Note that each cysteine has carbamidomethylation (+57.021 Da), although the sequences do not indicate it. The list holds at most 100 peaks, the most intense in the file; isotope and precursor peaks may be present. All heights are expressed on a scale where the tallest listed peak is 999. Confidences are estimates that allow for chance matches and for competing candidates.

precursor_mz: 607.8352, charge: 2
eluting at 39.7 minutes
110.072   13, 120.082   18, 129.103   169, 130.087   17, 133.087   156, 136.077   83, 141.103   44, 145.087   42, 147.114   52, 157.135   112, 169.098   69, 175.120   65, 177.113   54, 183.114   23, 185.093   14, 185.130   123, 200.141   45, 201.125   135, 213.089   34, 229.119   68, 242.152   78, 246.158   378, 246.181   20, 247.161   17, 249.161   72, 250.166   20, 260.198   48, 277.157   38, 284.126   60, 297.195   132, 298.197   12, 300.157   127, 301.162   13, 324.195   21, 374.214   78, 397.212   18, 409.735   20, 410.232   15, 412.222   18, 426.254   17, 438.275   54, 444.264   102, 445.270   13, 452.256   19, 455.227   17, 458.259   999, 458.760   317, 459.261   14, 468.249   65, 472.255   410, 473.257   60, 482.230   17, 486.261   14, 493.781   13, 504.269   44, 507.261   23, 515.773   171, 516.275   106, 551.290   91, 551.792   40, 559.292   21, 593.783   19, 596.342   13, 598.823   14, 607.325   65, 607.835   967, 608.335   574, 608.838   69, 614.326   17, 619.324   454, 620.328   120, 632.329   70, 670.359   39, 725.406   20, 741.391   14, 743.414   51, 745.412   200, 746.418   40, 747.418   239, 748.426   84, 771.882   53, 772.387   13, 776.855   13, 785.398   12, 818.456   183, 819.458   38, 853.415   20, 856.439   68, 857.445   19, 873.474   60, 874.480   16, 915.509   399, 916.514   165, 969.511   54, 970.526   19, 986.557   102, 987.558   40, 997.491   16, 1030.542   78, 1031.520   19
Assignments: 175.12 [y(1)]; 246.16 [y(2)]; 472.26 [y(4)]; 619.32 [y(5)]; 747.42 [y(6)]; 374.21 [y(6)++]; 818.46 [y(7)]; 409.74 [y(7)++]; 915.51 [y(8)]; 458.26 [y(8)++]; 1030.54 [y(9)]; 515.77 [y(9)++]; 551.29 [y(10)++]; 185.13 [b(2)]; 300.16 [b(3)]; 397.21 [b(4)]; 468.25 [b(5)]; 596.34 [b(6)]; 743.41 [b(7)]; 969.51 [b(9)]; 455.23 [y(4)-NH3]; 507.26 [y(9)-NH3++]; 725.41 [b(7)-H2O]; 412.22 [b(8)-NH3++]; 157.14 [a(2)]; 598.82 [prec-H2O++]; 607.84 [prec++]; 141.10 [internal PA-CO]; 169.10 [internal PA]; 185.09 [internal DP-CO]; 200.14 [internal AK]; 213.09 [internal DP]; 284.13 [internal ADP]; 297.20 [internal PAK]; 444.26 [internal PAKF]; 670.36 [internal PAKFPE]; 120.08 [imm F]; 247.16 [y(2) 13C]; 298.20 [internal PAK 13C]; 301.16 [b(3) 13C]; 445.27 [internal PAKF 13C]; 458.76 [y(8)++ 13C]; 459.26 [y(8)++ 13C2]; 473.26 [y(4) 13C]; 516.28 [y(9)++ 13C]; 551.79 [y(10)++ 13C]; 608.34 [prec++ 13C]; 608.84 [prec++ 13C2]; 620.33 [y(5) 13C]; 748.43 [y(6) 13C]; 819.46 [y(7) 13C]; 916.51 [y(8) 13C]
Best hit: LADPAKFPEAR
How sure: 99%
Modified residues: none; Molecular formula: C55H87N15O16; Theoretical neutral mass: 1213.6455 Da; Precursor error: +8.5 ppm; Protein: Large ribosomal subunit protein uL15m (MRPL15, Q9P015); Protein's organism: Homo sapiens; Order not shown by the fragments: P8-E9

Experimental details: The sample originates from Homo sapiens. Fragmentation was done with HCD.